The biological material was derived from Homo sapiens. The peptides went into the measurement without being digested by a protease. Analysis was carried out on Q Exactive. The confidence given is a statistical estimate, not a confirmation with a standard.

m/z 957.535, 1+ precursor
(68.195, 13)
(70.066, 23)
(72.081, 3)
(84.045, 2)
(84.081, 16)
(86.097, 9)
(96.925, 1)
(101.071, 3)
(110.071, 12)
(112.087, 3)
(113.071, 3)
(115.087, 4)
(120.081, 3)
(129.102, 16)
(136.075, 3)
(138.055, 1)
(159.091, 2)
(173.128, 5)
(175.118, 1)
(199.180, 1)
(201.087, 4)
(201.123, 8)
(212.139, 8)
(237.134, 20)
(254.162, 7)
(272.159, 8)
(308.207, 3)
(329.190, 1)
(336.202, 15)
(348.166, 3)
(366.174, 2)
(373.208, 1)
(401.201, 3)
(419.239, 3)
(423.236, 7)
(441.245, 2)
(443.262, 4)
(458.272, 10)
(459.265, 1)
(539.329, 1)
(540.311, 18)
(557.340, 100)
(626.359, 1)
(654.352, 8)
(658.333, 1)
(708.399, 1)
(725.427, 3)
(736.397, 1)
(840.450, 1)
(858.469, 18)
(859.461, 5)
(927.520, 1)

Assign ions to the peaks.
{"557.34": "y5", "201.12": "b2 +SL", "272.16": "b3 +A", "401.20": "b4 +E", "654.35": "b6 +PR", "840.45": "b8 +VS", "443.26": "y4-17", "539.33": "y5-18", "540.31": "y5-17", "736.40": "b7-17", "173.13": "a2", "373.21": "a4", "626.36": "a6", "201.09": "AE internal", "254.16": "PR internal", "70.07": "Imm-P", "72.08": "Imm-V", "84.05": "Imm-E-18", "86.10": "Imm-L/I", "112.09": "Imm-R-17"}

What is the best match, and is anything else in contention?
1. SLAEPRVSV (confident)

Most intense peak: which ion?
For m/z 557.340, the assignment is y5: the last 5 residues (PRVSV), charge 1+.